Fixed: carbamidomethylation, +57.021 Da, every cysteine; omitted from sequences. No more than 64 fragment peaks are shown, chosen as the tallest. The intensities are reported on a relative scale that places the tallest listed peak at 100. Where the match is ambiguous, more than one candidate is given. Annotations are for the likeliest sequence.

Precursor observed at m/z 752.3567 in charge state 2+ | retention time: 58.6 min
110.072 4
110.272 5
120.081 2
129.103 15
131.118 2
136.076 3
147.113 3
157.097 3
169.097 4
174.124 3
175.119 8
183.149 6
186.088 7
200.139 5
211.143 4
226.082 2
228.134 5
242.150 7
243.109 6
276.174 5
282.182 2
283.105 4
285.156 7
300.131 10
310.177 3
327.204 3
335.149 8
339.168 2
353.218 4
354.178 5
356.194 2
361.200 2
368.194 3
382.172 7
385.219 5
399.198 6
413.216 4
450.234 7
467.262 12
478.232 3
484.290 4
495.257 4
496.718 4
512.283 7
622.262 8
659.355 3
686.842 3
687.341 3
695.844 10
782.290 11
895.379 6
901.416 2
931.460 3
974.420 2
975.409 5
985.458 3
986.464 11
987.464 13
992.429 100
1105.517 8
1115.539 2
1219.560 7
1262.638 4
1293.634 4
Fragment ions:
  175.119 y1
  335.149 y2
  622.262 y5
  782.290 y6
  895.379 y7
  992.429 y8
  496.718 y8^2
  1105.517 y9
  1219.560 y10
  157.097 b2
  285.156 b3
  399.198 b4
  512.283 b5
  974.420 y8-H2O
  975.409 y8-NH3
  382.172 b4-NH3
  495.257 b5-NH3
  129.103 a2
  484.290 a5
  183.149 int LP-CO
  186.088 int GQ
  200.139 int NL-CO
  211.143 int LP
  228.134 int NL
  243.109 int QN
  300.131 int GQN
  356.194 int QNL
  413.216 int GQNL
Call: VGQNLPLCGTECR
Estimated confidence: very high
Alternatives: none
Modifications: only the fixed ones
Elemental formula: C60H102N20O21S2
Matched intensity: 63%
Bonds covered: 9 of 12
Residues whose order the peaks leave open: V1-G2, G9-E11

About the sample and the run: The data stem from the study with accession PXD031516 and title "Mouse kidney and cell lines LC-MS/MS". Sample: Mus musculus. Proteins were proteolysed with trypsin. Fragmentation used: HCD.